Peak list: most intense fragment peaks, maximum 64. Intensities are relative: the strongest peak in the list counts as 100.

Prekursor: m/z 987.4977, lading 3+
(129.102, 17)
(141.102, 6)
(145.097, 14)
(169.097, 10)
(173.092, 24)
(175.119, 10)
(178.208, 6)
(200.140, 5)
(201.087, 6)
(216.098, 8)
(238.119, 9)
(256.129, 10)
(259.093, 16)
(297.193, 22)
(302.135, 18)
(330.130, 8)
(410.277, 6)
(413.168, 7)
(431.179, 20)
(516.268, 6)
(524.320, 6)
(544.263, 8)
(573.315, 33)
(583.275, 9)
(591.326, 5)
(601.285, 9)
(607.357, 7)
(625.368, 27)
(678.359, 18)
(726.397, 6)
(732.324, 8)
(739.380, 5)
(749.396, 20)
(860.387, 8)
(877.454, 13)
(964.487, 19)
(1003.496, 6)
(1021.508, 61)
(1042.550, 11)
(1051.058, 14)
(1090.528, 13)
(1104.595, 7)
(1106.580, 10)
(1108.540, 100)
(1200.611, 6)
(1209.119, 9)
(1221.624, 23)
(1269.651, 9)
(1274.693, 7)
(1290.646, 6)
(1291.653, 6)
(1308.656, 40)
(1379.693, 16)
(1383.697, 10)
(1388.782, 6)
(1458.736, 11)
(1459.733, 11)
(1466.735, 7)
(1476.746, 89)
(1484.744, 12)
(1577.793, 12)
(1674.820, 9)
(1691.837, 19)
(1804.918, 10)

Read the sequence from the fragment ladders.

Precursor (3+) at m/z 987.4977: neutral mass 2959.471 Da.

y series, read from the C-terminus, beginning at water plus a proton (19.018):
y1 175.119: +156.101 = R
y 591.326: +416.207 = a gap of unknown composition
y 678.359: +87.033 = S
y 749.396: +71.037 = A
y 877.454: +128.058 = Q
y 964.487: +87.033 = S
y 1021.508: +57.021 = G
y 1108.540: +87.032 = S
y 1221.624: +113.084 = L/I
y 1308.656: +87.032 = S
y 1379.693: +71.037 = A
y 1476.746: +97.053 = P
y 1577.793: +101.047 = T
y 1691.837: +114.044 = N
y 1804.918: +113.081 = L/I
Step from the last y ion to MH+: 1155.56 = a gap of unknown composition

Starting from a proton (1.007), the b series reads from the N-terminus:
b2 173.092: +172.085 = a gap consistent with A + T
b3 302.135: +129.043 = E
b4 431.179: +129.044 = E
b5 544.263: +113.084 = L/I
b6 601.285: +57.022 = G
b7 732.324: +131.039 = M
b8 860.387: +128.063 = Q
b 1269.651: +409.264 = a gap of unknown composition
b 1383.697: +114.046 = N
b 1484.744: +101.047 = T

The complement of y 1804.918 lies 296.18 from b 860.387: a gap of unknown composition

These steps get as far as {172.085}EELGMQ{296.18}LNTPASLSGSQAS{416.207}R, leaving the gaps open. Mass does not tell L from I, so L stands for either.

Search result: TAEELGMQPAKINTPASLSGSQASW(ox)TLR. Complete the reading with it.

TA weighs 172.085, for the gap of 172.085.
PAK weighs 296.185, for the gap of 296.18.
W(ox)TL weighs 416.206, for the gap of 416.207.
Its calculated mass is 2959.471 Da, and the precursor gives 2959.471.

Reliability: 99%
Ions assigned:
175.119  y1+
591.326  y4+
678.359  y5+
749.396  y6+
877.454  y7+
964.487  y8+
1021.508  y9+
1108.540  y10+
1221.624  y11+
1308.656  y12+
1379.693  y13+
1476.746  y14+
1577.793  y15+
1691.837  y16+
1804.918  y17+
1051.058  y20++
1209.119  y23++
173.092  b2+
302.135  b3+
431.179  b4+
544.263  b5+
601.285  b6+
732.324  b7+
860.387  b8+
1269.651  b12+
1383.697  b13+
1484.744  b14+
573.315  y4-H2O+
1003.496  y9-H2O+
1090.528  y10-H2O+
1290.646  y12-H2O+
1458.736  y14-H2O+
1459.733  y14-NH3+
1674.820  y16-NH3+
1200.611  y23-NH3++
413.168  b4-H2O+
583.275  b6-H2O+
1466.735  b14-H2O+
145.097  a2+
516.268  a5+
141.102  int PA-CO
169.097  int PA
200.140  int AK
201.087  int AE
216.098  int NT
238.119  int PAS-H2O
256.129  int PAS
259.093  int EE
297.193  int PAK
330.130  int AEE
410.277  int PAKI
524.320  int PAKIN
625.368  int PAKINT
1291.653  y12-H2O+ iso1